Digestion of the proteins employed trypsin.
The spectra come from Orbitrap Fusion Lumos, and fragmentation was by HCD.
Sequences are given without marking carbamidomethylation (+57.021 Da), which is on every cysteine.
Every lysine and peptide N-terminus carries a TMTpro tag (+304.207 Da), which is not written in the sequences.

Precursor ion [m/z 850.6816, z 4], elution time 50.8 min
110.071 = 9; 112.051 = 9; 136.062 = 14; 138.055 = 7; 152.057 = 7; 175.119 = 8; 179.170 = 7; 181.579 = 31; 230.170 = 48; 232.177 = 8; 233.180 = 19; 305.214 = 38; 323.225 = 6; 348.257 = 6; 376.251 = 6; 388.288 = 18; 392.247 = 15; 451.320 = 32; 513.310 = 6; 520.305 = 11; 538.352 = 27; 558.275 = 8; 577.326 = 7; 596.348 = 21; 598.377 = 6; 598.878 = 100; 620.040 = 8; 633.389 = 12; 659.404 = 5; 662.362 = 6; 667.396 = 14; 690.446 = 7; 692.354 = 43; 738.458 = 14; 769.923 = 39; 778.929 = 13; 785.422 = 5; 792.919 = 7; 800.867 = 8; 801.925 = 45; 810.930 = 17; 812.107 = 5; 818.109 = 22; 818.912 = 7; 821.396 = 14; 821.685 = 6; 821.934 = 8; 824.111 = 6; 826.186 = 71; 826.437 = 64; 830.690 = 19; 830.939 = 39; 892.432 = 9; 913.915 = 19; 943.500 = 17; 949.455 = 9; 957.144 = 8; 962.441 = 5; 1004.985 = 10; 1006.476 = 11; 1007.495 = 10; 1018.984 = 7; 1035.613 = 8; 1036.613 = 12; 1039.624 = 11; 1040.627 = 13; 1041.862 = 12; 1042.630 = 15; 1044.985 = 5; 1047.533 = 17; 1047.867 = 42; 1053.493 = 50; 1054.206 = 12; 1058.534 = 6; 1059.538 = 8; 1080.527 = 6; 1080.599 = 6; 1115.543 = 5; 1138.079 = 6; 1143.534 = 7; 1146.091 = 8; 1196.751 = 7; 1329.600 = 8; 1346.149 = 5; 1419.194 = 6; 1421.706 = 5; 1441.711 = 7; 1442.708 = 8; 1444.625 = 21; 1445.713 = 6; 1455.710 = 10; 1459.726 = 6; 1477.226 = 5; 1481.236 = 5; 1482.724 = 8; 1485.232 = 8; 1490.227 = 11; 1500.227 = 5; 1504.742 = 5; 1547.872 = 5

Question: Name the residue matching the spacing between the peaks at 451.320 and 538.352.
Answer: Delta = 87.032; match: serine (S) (residue mass 87.032).

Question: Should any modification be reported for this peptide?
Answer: Yes, the peptide bears phosphorylation on S18.

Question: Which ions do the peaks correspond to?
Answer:
- 451.320: y1
- 538.352: y2
- 667.396: y3
- 1196.751: y5
- 598.878: y5++
- 1504.742: y22++
- 392.247: b1
- 520.305: b2
- 577.326: b3
- 692.354: b4
- 821.396: b5
- 892.432: b6
- 949.455: b7
- 1006.476: b8
- 1143.534: b9
- 1329.600: b11
- 1444.625: b12
- 800.867: b13++
- 913.915: b15++
- 962.441: b16++
- 1018.984: b17++
- 633.389: y6-H3PO4++
- 738.458: y8-H3PO4++
- 778.929: y8-NH3++
- 1053.493: b18-H3PO4++
- 1115.543: a9
- 826.186: p-H3PO4++++
- 659.404: int. PKE
- 110.071: imm H
- 305.214: cleaved tag
- 826.437: p-H3PO4++++ isotope

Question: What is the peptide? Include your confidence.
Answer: SQGDEAGGHGEDRPEPLS(+79.97)PKESK
ID confidence: 0.99
Next best: none found

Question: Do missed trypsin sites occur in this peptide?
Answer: Cleavage was missed after K20, for a total of 1.